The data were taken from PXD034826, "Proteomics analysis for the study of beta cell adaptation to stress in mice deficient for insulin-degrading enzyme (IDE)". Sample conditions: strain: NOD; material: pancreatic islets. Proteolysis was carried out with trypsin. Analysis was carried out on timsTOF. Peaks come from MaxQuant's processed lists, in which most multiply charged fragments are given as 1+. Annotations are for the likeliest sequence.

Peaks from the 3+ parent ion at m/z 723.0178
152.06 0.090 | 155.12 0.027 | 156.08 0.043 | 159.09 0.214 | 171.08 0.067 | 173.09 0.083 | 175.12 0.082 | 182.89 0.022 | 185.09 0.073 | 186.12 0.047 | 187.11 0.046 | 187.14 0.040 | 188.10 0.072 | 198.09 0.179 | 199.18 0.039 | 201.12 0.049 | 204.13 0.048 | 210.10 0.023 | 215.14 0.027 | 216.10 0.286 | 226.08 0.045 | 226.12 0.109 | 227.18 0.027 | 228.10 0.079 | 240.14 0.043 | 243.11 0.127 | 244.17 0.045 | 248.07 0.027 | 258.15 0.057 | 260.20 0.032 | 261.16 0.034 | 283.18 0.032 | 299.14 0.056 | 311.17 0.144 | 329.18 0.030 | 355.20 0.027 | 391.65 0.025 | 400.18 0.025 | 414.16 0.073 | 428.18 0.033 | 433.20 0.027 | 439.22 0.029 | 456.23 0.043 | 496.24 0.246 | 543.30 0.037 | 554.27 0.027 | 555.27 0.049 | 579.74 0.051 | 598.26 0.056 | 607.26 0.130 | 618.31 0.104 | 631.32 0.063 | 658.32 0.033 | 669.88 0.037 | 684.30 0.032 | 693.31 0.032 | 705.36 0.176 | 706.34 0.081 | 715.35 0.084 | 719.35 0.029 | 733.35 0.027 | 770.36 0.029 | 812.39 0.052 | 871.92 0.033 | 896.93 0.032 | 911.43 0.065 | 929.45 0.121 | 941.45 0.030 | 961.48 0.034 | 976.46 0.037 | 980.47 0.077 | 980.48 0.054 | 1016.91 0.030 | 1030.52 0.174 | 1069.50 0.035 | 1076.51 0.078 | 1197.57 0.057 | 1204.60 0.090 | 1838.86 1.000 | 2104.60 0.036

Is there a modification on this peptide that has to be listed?
Modifications to report: none.

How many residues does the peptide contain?
18 amino acid residues.

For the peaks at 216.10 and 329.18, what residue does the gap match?
Spacing 113.08 -> leucine or isoleucine (L/I), residue mass 113.08.

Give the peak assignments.
175.12 is y1; 185.09 is int PS; 187.14 is int TL-CO; 188.10 is a2; 198.09 is b2-H2O; 215.14 is int TL; 216.10 is b2; 240.14 is int EK-H2O; 258.15 is int EK; 299.14 is int PSN; 311.17 is b3-H2O; 329.18 is b3; 428.18 is int PSNE; 496.24 is b5-NH3; 555.27 is y4; 684.30 is y5; 706.34 is y11++; 733.35 is b13-H2O++; 812.39 is y6; 911.43 is y15-NH3++; 941.45 is y7; 976.46 is y16++; 1069.50 is y8; 1197.57 is y9; 1838.86 is y15

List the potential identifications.
NTLPSNETIQQEKEHNER
Confidence: 0.99

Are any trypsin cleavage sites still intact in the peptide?
1: after K13.